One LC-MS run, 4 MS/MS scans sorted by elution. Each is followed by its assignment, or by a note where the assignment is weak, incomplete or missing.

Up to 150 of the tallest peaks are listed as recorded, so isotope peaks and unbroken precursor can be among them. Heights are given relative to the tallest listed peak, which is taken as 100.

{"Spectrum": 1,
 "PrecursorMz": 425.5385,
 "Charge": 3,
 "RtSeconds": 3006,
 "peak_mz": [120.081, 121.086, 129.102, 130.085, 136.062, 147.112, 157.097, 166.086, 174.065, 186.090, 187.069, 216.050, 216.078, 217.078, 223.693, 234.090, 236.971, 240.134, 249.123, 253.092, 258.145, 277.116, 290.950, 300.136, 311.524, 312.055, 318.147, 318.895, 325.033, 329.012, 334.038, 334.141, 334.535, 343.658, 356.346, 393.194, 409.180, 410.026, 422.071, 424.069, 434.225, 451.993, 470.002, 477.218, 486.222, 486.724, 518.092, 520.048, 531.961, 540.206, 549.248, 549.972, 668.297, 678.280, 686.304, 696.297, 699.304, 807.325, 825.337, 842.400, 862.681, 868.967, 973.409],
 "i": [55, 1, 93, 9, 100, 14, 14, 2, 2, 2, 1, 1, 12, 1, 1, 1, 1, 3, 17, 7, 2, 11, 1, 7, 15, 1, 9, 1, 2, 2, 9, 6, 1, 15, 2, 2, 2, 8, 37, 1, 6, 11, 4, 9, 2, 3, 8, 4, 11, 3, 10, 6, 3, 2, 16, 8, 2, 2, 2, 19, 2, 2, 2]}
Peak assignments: -
Call: unidentified
Observed mass: 1273.594 Da

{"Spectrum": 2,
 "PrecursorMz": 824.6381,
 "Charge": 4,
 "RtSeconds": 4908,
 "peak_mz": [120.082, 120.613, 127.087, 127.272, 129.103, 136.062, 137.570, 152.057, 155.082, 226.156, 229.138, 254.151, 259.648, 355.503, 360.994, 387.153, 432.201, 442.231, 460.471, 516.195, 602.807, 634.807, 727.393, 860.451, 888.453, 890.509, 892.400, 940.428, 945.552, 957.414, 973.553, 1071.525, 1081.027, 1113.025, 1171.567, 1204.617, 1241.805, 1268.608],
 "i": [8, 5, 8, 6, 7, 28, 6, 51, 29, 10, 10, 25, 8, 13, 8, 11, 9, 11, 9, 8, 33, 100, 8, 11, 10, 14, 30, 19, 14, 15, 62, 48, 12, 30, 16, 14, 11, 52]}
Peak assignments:
727.393: y6
1268.608: y11
634.807: y11^2+
892.400: y16^2+
1071.525: b9
1204.617: y11-CH4SO
602.807: y11-CH4SO^2+
940.428: b8-H2O
973.553: b9-H3PO4
127.087: int. PG-CO
155.082: int. PG
254.151: int. PGV
387.153: int. PSSD
442.231: int. PGVTS
516.195: int. PSSDE
Call: T(ph)PPRDLPTIPGVTSPSSDEPPM(ox)EASQSHLR
Confidence: uncertain, 60%
Observed mass: 3294.523 Da

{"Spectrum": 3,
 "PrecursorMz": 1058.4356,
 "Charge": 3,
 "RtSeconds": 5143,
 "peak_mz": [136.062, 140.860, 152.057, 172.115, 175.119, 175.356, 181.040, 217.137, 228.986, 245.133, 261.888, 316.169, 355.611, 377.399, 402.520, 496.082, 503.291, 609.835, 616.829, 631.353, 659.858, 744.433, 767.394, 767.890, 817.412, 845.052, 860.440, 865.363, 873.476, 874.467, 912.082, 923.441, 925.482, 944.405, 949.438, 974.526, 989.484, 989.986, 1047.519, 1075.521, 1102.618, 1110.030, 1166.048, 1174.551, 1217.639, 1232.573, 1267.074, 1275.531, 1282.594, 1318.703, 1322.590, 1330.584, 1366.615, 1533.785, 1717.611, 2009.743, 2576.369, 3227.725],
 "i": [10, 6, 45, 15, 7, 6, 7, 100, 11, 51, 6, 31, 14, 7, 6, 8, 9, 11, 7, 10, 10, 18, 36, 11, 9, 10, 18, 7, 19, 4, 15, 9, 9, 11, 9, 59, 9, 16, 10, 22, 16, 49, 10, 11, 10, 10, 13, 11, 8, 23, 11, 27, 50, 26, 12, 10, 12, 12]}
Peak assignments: -
Call: none found
Observed mass: 3172.285 Da

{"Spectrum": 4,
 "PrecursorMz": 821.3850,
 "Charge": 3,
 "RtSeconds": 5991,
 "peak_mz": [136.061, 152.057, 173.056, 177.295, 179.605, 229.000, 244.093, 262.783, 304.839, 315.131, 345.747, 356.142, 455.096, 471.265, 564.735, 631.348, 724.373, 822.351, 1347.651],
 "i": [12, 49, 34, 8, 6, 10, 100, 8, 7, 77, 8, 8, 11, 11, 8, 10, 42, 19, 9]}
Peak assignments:
724.373: y8
173.056: b2 +GD
244.093: b3 +A
Call: GDAGSRGPM(ox)GM(ox)RGPPGPQGPPGSPGR
Confidence: uncertain, 60%
Observed mass: 2461.133 Da

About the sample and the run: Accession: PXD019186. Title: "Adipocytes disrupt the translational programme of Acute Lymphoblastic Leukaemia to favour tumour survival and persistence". Sample source (organism): Homo sapiens. Nalm-6 cells isolated from co-culture, lysed in urea buffer, reduced, alkylated and trypsin digested; desalted on Oasis HLB, phosphopeptides enriched with TiO2; nanoLC (EASY-Spray C18) Q Exactive Plus, data-dependent top-15 HCD. Sample conditions: strain: Nalm-6; material: leukaemia cells isolated from co-culture; health: acute lymphoblastic leukaemia; medium: RPMI 1640 with 10% FBS; extract: phosphopeptides (TiO2 enrichment). Proteins were cut into peptides with trypsin.